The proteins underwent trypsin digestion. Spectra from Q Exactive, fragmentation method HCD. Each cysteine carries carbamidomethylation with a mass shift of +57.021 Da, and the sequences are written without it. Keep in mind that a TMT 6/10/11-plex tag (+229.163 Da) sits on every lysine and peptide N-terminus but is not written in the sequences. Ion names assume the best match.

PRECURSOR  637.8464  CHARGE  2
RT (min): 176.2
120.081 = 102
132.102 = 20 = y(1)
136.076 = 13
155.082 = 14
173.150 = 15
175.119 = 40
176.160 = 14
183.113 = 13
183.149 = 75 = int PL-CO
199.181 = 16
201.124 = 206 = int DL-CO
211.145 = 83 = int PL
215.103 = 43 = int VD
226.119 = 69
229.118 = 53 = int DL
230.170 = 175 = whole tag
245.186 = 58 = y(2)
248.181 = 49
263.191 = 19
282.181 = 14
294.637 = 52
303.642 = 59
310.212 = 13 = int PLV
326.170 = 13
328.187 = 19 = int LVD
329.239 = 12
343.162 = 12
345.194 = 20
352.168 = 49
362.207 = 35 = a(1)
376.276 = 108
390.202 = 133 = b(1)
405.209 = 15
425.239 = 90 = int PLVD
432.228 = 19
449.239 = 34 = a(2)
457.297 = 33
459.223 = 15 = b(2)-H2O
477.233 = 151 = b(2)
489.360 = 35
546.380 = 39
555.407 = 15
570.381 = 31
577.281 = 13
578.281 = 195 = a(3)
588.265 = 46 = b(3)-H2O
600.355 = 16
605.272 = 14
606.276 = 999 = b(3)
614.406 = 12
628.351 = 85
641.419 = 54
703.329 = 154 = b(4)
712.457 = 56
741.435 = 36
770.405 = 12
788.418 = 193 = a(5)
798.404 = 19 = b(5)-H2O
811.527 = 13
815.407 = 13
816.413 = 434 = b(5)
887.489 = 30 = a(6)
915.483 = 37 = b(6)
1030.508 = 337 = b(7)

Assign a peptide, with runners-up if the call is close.
CSEPLVDLI, 0.99

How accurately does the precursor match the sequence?
The error is -0.7 ppm, given a calculated m/z of 637.8468.

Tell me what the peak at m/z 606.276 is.
The peak at m/z 606.276 is assigned to b(3), which represents the first 3 residues (CSE), charge 1+.

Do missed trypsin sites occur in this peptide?
None.

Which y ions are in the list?
y1 and y2.